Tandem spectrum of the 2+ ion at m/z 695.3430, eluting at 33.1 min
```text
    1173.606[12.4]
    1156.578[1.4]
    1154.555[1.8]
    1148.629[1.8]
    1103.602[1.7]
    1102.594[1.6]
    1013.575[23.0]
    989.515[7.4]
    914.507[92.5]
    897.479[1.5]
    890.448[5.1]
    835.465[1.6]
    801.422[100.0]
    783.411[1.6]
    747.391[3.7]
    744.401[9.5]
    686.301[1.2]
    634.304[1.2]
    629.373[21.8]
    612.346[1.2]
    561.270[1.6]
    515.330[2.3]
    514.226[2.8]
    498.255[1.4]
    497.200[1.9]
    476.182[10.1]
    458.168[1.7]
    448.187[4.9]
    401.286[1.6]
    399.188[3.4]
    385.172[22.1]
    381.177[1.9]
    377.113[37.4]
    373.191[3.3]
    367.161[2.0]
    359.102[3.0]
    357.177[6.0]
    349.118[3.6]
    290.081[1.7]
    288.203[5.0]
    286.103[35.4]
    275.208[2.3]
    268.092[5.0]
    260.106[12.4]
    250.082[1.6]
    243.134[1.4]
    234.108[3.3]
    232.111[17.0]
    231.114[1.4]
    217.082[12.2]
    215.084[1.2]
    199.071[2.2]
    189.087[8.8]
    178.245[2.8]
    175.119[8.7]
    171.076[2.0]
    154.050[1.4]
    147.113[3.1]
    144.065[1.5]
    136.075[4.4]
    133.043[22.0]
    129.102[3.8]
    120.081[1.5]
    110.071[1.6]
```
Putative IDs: {"SEC[Carbamidomethyl]VIGDNNIIR": "very strong, 99%"}
Modified residues: carbamidomethylation on C3 | Intensity explained: 75% | Cleavages seen: 10 of 11 | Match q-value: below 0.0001 | Order taken from the database: S1-E2
Ions assigned:
133.043 C(cam) immonium
175.119 y1
189.087 a2
199.071 b2-H2O
217.082 b2
232.111 int. C[Carbamidomethyl]V-CO
260.106 int. C[Carbamidomethyl]V
288.203 y2
290.081 int. EC[Carbamidomethyl]
349.118 a3
359.102 b3-H2O
373.191 int. C[Carbamidomethyl]VI
377.113 b3
401.286 y3
448.187 a4
458.168 b4-H2O
476.182 b4
515.330 y4
612.346 y5-NH3
629.373 y5
744.401 y6
783.411 y7-H2O
801.422 y7
897.479 y8-NH3
914.507 y8
1013.575 y9
1156.578 y10-NH3
1173.606 y10

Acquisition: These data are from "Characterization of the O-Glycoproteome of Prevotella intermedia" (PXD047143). Material from Prevotella intermedia ATCC 25611 = DSM 20706 was analysed. enzyme=trypsin. MS instrument: Orbitrap Fusion Lumos.